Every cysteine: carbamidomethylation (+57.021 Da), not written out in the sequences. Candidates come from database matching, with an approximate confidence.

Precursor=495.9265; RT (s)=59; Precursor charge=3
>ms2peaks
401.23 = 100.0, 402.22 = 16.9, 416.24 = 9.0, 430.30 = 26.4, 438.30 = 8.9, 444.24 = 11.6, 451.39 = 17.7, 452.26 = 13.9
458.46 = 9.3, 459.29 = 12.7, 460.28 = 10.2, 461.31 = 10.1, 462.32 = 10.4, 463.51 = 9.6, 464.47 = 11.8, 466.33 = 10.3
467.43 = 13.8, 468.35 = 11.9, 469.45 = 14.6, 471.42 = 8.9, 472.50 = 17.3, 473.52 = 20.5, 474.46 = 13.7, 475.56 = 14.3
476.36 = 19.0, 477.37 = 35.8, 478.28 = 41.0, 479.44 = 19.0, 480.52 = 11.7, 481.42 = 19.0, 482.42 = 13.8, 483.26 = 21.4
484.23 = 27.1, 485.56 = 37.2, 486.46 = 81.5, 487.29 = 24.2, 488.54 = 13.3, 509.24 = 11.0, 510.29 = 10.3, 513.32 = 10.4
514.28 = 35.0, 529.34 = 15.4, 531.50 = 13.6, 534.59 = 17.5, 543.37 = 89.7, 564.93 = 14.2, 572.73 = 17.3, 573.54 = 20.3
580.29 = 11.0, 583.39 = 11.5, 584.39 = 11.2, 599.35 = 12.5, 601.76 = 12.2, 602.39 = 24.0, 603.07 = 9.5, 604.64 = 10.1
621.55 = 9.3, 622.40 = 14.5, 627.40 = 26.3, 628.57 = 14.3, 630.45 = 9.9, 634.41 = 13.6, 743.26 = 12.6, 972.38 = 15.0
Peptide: DNKLQMELLPER
Match confidence: 50%
Close rivals: DNKLQMELIPER, probability 50%
Fragment annotation, assuming the first: 401.23: y_3; 402.22: y_3 isotope; 430.30: b_7++; 444.24: y_7++; 486.46: b_8++; 514.28: y_4; 543.37: b_9++; 564.93: y_9++; 599.35: b_5; 627.40: y_5; 628.57: y_5 isotope; 972.38: b_8

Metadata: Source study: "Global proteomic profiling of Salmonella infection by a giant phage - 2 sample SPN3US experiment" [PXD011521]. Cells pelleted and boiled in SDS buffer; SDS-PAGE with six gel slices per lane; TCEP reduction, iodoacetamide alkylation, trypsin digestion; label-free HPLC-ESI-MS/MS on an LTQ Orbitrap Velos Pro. Protease used: trypsin. MS used: LTQ Orbitrap Velos. Fragments were measured at unit resolution, so match them within 0.5 m/z.